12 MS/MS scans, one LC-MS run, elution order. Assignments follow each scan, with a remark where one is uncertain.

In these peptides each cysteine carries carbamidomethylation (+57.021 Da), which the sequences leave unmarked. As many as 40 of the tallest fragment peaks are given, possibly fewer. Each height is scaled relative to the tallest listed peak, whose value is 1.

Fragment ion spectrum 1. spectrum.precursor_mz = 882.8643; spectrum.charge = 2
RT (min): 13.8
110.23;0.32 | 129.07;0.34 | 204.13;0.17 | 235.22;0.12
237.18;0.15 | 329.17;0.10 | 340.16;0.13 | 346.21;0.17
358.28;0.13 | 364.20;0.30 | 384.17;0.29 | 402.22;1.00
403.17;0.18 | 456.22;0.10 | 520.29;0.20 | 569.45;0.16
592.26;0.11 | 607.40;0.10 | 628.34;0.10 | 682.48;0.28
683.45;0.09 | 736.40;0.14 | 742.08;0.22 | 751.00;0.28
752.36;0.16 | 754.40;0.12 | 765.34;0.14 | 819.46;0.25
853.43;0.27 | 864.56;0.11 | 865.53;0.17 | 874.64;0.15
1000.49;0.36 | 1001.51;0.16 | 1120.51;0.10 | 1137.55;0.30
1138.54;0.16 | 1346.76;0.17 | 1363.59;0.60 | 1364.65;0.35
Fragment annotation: 204.13 [y2 +GK], 364.20 [y3 +C], 592.26 [y5 +NN], 752.36 [y6 +C], 853.43 [y7 +T], 1000.49 [y8 +F], 1137.55 [y9 +H], 569.45 [y9^2], 1363.59 [y11 +PE], 682.48 [y11^2], 751.00 [y12^2 +H], 402.22 [b3 +TYH], 628.34 [b5 +PE], 765.34 [b6 +H], 129.07 [y1-H2O], 346.21 [y3-H2O], 1120.51 [y9-NH3], 742.08 [y12-H2O^2], 384.17 [b3-H2O], 237.18 [a2], 110.23 [imm. H], 403.17 [b3 M+1], 1001.51 [y8 M+1], 1138.54 [y9 M+1], 1364.65 [y11 M+1]
Possible identities:
1. TYHPEHFTCNNCGK (confidence 0.99)
Precursor mass error: -0.2 ppm
Bond coverage: 9 of 13
Protein: Uncharacterized protein (A0A913WTC2)
Species: Exaiptasia diaphana
Measured neutral mass: 1763.714 Da

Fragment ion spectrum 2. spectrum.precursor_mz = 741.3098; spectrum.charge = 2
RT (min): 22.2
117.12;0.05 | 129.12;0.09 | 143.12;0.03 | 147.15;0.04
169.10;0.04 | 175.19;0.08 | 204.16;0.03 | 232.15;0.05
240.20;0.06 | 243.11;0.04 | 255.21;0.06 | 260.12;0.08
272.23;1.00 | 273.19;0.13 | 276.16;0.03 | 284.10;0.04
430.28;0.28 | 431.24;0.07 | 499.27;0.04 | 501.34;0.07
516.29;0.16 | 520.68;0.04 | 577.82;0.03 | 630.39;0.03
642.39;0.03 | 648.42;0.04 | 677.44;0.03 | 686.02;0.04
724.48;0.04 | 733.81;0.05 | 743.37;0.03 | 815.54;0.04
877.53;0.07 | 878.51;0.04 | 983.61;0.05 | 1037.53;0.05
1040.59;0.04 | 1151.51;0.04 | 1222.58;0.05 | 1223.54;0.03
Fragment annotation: 147.15 [y1 +K], 276.16 [y2 +E], 430.28 [y4 +PG], 501.34 [y5 +A], 648.42 [y6 +F], 877.53 [y9 +GGD], 1037.53 [y10 +C], 1151.51 [y11 +N], 1222.58 [y12 +A], 260.12 [b2 +VC], 129.12 [y1-H2O], 630.39 [y6-H2O], 243.11 [b2-NH3], 232.15 [a2], 431.24 [y4 M+1], 878.51 [y9 M+1], 1223.54 [y12 M+1]
Possible identities:
1. VCANCGGDFAPGEK (confidence 0.99)
Precursor mass error: -1.7 ppm
Bond coverage: 9 of 13
Protein: Prickle-like protein 3 (A0A913XBK8)
Species: Exaiptasia diaphana
Measured neutral mass: 1480.605 Da

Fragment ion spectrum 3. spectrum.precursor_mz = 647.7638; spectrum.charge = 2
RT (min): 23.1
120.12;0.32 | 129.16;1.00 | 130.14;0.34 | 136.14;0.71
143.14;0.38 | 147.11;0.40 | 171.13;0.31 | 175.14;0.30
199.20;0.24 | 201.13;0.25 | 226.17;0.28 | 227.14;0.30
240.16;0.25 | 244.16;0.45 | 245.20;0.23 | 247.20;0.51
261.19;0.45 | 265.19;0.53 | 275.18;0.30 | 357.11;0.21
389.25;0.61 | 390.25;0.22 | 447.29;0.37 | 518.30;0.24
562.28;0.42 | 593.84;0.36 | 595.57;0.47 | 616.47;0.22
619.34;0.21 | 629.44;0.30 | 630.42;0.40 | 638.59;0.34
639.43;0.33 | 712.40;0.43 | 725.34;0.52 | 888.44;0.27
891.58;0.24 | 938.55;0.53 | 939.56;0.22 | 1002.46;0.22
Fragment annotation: 147.11 [y1 +K], 261.19 [y2 +N], 447.29 [y4 +AD], 562.28 [y5 +D], 725.34 [y6 +Y], 888.44 [y7 +Y], 1002.46 [y8 +N], 129.16 [y1-H2O], 275.18 [b2-H2O], 389.25 [b3-H2O], 265.19 [a2], 638.59 [precursor-H2O^2], 136.14 [imm. Y]
Possible identities:
1. EYNYYDADNK (confidence 0.99)
Precursor mass error: -1.5 ppm
Bond coverage: 7 of 9
Measured neutral mass: 1293.513 Da

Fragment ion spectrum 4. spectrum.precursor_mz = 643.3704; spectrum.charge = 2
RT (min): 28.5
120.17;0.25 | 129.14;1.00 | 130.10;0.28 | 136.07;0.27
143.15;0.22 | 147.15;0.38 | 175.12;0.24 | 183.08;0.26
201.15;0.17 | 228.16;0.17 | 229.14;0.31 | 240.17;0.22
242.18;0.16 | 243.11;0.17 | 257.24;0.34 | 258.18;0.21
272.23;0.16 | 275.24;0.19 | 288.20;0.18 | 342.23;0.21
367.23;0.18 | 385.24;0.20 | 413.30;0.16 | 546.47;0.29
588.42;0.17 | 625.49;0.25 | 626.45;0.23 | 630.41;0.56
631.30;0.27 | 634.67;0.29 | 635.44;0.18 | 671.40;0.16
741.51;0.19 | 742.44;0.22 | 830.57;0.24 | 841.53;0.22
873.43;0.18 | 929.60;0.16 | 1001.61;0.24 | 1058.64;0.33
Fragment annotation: 147.15 [y1 +K], 275.24 [y2 +Q], 588.42 [y5 +AEL], 830.57 [y7 +LE], 929.60 [y8 +V], 1058.64 [y9 +E], 228.16 [b2 +KV], 129.14 [y1-H2O], 257.24 [y2-H2O], 741.51 [a7], 634.67 [precursor-H2O^2]
Possible identities:
1. KVEVLEAELQK (confidence 0.99)
Precursor mass error: -2.1 ppm
Bond coverage: 6 of 10
Protein: Uncharacterized protein (A0A913YCJ2)
Species: Exaiptasia diaphana
Measured neutral mass: 1284.726 Da

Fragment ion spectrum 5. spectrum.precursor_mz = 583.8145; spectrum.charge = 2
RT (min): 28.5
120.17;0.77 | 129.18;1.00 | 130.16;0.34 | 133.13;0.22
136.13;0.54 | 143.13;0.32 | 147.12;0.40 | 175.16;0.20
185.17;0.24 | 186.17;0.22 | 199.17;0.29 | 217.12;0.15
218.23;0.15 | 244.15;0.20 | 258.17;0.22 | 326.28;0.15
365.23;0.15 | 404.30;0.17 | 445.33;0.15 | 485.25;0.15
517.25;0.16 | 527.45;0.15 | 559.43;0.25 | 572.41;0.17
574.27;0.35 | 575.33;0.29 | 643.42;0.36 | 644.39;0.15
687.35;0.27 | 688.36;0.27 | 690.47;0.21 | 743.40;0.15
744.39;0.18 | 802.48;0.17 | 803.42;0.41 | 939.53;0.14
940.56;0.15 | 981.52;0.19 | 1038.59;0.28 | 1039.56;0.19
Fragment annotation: 147.12 [y1 +K], 218.23 [y2 +A], 365.23 [y3 +F], 690.47 [y6 +PID], 981.52 [y9 +GYA], 1038.59 [y10 +G], 186.17 [b2 +KG], 574.27 [b6], 687.35 [b7 +I], 802.48 [b8 +D], 129.18 [y1-H2O], 743.40 [y7-H2O], 744.39 [y7-NH3], 120.17 [imm. F], 136.13 [imm. Y], 1039.56 [y10 M+1]
Possible identities:
1. KGGYAPIDFAK (confidence 0.99)
Precursor mass error: +1.1 ppm
Bond coverage: 8 of 10
Protein: NADH dehydrogenase [ubiquinone] 1 alpha subcomplex subunit 13 (A0A913X3U9)
Species: Exaiptasia diaphana
Measured neutral mass: 1165.614 Da

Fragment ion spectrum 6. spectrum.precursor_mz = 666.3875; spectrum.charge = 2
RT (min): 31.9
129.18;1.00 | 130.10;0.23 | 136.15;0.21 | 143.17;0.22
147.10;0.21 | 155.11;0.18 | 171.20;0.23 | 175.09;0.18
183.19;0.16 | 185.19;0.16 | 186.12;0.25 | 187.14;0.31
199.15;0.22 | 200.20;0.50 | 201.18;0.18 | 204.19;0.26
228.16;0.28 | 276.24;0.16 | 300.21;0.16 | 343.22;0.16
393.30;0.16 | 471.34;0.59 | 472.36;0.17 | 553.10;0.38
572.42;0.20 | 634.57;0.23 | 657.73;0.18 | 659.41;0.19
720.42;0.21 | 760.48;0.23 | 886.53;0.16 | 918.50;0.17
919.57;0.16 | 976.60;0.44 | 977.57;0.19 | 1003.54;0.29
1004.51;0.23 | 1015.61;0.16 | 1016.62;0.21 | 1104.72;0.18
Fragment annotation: 147.10 [y1 +K], 204.19 [y2 +G], 471.34 [y5 +PGL], 572.42 [y6 +T], 343.22 [y7^2 +L], 919.57 [y9 +YA], 976.60 [y10 +G], 1104.72 [y11 +K], 553.10 [y11^2], 228.16 [b2 +NL], 760.48 [b7], 1015.61 [b10 +TPG], 129.18 [y1-H2O], 186.12 [y2-H2O], 187.14 [y2-NH3], 300.21 [y3-NH3], 200.20 [a2], 657.73 [precursor-H2O^2], 136.15 [imm. Y], 472.36 [y5 M+1], 977.57 [y10 M+1]
Possible identities:
1. NLKGYALTPGLGK (confidence 0.99)
Precursor mass error: -0.3 ppm
Bond coverage: 9 of 12
Protein: Arginine kinase (A0A913WVJ4)
Species: Exaiptasia diaphana
Measured neutral mass: 1330.760 Da

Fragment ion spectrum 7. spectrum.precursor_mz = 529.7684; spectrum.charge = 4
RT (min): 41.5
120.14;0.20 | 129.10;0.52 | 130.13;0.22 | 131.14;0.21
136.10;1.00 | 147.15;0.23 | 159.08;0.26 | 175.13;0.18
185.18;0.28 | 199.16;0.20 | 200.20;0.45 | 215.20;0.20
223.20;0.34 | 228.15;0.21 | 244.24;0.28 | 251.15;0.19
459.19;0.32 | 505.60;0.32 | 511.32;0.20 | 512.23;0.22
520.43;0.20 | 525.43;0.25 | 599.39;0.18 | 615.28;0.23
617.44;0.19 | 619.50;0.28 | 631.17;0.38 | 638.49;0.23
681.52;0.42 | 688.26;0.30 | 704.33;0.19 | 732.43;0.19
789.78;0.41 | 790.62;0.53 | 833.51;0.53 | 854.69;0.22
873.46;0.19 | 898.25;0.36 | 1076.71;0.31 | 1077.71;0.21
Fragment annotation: 147.15 [y1 +K], 525.43 [y5], 638.49 [y6 +I], 1076.71 [y10], 704.33 [y13^2 +DSK], 789.78 [y15^2 +GD], 854.69 [y16^2 +E], 898.25 [y17^2 +S], 599.39 [y17^3], 251.15 [b2 +YS], 129.10 [y1-H2O], 200.20 [y2-H2O], 223.20 [a2], 136.10 [imm. Y], 1077.71 [y10 M+1]
Possible identities:
1. YSASEGDDSKPVELILHGAK (confidence 0.90)
Precursor mass error: -1.8 ppm
Bond coverage: 9 of 19
Protein: Uncharacterized protein (A0A913XHY4)
Species: Exaiptasia diaphana
Measured neutral mass: 2115.044 Da

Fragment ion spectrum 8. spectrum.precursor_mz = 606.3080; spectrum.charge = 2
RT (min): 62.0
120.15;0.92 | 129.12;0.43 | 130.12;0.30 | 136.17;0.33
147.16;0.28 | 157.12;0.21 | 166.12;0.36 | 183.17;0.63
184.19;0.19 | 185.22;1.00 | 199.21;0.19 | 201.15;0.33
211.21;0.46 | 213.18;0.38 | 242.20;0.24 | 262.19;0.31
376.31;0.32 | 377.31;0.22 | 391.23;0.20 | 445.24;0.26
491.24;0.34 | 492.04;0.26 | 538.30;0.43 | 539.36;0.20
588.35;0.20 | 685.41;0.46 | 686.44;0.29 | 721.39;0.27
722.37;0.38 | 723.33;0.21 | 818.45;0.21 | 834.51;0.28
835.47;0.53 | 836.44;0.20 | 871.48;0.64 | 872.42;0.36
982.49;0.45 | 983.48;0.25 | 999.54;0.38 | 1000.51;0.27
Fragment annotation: 147.16 [y1 +K], 262.19 [y2 +D], 391.23 [y3 +E], 538.30 [y4 +F], 685.41 [y5 +F], 871.48 [y6 +W], 999.54 [y7 +Q], 213.18 [b2 +VL], 129.12 [y1-H2O], 185.22 [a2], 120.15 [imm. F], 539.36 [y4 M+1], 872.42 [y6 M+1], 1000.51 [y7 M+1]
Possible identities:
1. VLQWFFEDK (confidence 0.99)
Precursor mass error: -0.7 ppm
Bond coverage: 7 of 8
Protein: Adenosine kinase (A0A913WQW0)
Species: Exaiptasia diaphana
Measured neutral mass: 1210.601 Da

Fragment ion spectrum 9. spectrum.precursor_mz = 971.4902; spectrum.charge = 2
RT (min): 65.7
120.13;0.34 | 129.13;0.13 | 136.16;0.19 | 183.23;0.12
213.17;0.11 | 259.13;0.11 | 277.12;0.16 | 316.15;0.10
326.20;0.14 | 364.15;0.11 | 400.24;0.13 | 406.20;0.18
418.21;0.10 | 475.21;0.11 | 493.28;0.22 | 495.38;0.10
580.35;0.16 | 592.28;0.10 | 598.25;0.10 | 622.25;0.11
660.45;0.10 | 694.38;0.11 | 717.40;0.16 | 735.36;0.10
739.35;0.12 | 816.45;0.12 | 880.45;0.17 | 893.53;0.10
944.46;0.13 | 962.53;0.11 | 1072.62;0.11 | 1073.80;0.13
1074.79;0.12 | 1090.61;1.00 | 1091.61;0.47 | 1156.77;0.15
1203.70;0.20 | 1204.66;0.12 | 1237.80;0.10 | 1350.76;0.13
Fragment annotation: 493.28 [y4], 580.35 [y5 +S], 717.40 [y6 +H], 880.45 [y7 +Y], 1090.61 [y9 +PI], 1203.70 [y10 +L], 1350.76 [y11 +F], 592.28 [b5], 739.35 [b6 +F], 129.13 [y1-H2O], 475.21 [y4-H2O], 1072.62 [y9-H2O], 316.15 [b3-H2O], 962.53 [precursor-H2O^2], 120.13 [imm. F], 136.16 [imm. Y], 1091.61 [y9 M+1], 1204.66 [y10 M+1]
Possible identities:
1. VSFEEFLPIYHSAFQK (confidence 0.90)
Precursor mass error: -0.7 ppm
Bond coverage: 7 of 15
Protein: EF-hand domain-containing protein (A0A913YBM6)
Species: Exaiptasia diaphana
Measured neutral mass: 1940.966 Da

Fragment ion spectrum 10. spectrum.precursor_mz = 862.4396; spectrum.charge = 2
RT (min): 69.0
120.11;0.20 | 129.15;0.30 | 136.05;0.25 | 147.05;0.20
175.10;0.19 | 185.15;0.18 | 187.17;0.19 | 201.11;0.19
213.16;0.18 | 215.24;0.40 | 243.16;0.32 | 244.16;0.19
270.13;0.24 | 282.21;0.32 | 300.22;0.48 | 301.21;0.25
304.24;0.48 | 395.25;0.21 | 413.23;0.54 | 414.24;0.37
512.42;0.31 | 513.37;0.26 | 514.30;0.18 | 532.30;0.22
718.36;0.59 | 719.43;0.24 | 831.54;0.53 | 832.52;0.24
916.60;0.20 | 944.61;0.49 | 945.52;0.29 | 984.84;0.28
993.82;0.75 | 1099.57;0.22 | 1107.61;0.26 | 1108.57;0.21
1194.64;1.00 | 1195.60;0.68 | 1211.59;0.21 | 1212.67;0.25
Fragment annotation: 175.10 [y1 +R], 304.24 [y2 +E], 532.30 [y4 +LD], 718.36 [y6 +GE], 831.54 [y7 +L], 944.61 [y8 +I], 1107.61 [y9 +Y], 1194.64 [y10 +S], 243.16 [b2 +IE], 413.23 [b4-H2O], 215.24 [a2], 136.05 [imm. Y], 719.43 [y6 M+1], 832.52 [y7 M+1], 945.52 [y8 M+1], 1108.57 [y9 M+1], 1195.60 [y10 M+1]
Possible identities:
1. IESTVSYILGELDER (confidence 0.99)
Precursor mass error: -1.7 ppm
Bond coverage: 9 of 14
Protein: V-type proton ATPase subunit D (A0A913WVS2)
Species: Exaiptasia diaphana
Measured neutral mass: 1722.865 Da

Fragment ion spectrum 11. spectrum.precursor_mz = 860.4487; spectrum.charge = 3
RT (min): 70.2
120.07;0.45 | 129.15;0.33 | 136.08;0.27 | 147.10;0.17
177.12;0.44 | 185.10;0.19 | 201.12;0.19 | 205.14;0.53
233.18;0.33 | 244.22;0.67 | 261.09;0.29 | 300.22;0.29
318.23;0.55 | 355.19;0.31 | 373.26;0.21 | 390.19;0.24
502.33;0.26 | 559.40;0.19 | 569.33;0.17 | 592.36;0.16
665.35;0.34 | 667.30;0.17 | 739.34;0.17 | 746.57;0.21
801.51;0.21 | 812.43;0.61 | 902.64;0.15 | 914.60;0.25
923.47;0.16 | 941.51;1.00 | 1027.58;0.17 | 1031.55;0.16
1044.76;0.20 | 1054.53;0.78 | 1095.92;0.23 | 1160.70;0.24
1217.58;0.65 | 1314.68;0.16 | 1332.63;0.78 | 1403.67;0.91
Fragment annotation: 147.10 [y1 +K], 746.57 [y13^2], 569.33 [y15^3 +TI], 1095.92 [y20^2], 261.09 [b2 +M[Oxidation]L], 390.19 [b3 +E], 1217.58 [b22^2], 129.15 [y1-H2O], 201.12 [y2-NH3], 120.07 [a1], 233.18 [a2], 136.08 [imm. Y]
Possible identities:
1. M[Oxidation]LESQGLVTIKNDYQDIVNAIAK (confidence 0.60)
Measured neutral mass: 2578.324 Da

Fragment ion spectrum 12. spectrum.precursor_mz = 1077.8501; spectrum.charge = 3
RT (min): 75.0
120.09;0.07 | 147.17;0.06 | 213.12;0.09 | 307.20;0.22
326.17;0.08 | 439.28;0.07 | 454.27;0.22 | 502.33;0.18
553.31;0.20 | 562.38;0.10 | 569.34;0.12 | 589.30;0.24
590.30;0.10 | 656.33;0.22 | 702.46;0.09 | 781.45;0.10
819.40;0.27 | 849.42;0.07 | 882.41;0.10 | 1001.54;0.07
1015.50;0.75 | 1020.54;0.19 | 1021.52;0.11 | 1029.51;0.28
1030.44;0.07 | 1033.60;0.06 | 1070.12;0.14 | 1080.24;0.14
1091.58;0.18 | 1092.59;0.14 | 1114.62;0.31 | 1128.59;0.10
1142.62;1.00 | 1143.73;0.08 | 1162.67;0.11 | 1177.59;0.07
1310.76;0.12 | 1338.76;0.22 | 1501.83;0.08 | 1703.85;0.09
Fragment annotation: 502.33 [y4], 589.30 [y5 +S], 702.46 [y6 +I], 849.42 [y7 +F], 1020.54 [y9 +GN], 1091.58 [y10 +A], 1162.67 [y11 +A], 1177.59 [b11], 120.09 [imm. F], 590.30 [y5 M+1], 1021.52 [y9 M+1], 1092.59 [y10 M+1]
Possible identities:
1. SAVDQCVAECGLPDIIINNAAGNFISPTER (confidence 0.90)
Precursor mass error: -1.6 ppm
Bond coverage: 8 of 29
Protein: 2,4-dienoyl-CoA reductase (A0A913WS86)
Species: Exaiptasia diaphana
Measured neutral mass: 3230.528 Da

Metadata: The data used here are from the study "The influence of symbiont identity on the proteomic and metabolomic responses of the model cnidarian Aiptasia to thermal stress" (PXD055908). The sample comes from Exaiptasia diaphana. Sample details: material: host tissue fraction (symbionts removed). Protein digestion was performed with trypsin. Instrument: Orbitrap Fusion Lumos; fragmentation: HCD. Expect fragment mass errors of up to 0.5 m/z.